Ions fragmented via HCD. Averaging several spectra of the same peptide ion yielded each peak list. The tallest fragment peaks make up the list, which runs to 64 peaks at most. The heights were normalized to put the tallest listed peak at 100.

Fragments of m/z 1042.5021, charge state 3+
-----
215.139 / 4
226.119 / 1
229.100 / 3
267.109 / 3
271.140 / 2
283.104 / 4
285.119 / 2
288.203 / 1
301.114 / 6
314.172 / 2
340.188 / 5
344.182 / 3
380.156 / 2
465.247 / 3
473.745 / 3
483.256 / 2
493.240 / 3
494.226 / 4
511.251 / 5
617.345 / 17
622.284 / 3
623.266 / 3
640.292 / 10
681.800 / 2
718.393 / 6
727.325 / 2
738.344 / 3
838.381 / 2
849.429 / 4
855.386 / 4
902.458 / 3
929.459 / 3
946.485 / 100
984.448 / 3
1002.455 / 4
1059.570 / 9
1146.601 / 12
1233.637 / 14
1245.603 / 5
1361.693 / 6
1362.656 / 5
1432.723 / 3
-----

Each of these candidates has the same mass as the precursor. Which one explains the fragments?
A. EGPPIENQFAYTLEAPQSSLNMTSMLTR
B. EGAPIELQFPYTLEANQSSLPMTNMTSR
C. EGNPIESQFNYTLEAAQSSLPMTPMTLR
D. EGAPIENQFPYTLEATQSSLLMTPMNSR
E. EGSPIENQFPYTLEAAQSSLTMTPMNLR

Option C, EGNPIESQFNYTLEAAQSSLPMTPMTLR.

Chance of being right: 0.99
Peak annotations:
mz,ion
946.49,y8
617.35,y5
1233.64,y11
1146.60,y10
640.29,b6
1059.57,y9
718.39,y6
1361.69,y12
301.11,b3
340.19,int(PIE)
511.25,b5
283.10,b3-18
494.23,b5-17
1002.46,b9
855.39,b8
215.14,int(TL)
849.43,y7
1432.72,y13
622.28,b6-18
473.75,y8^2+
493.24,b5-18
623.27,b6-17
344.18,int(TLE)
229.10,int(PM)
984.45,b9-18
929.46,y8-17
727.33,b7
483.26,a5
271.14,int(AAQ)
314.17,int(LEA)
380.16,b4-18
288.20,y2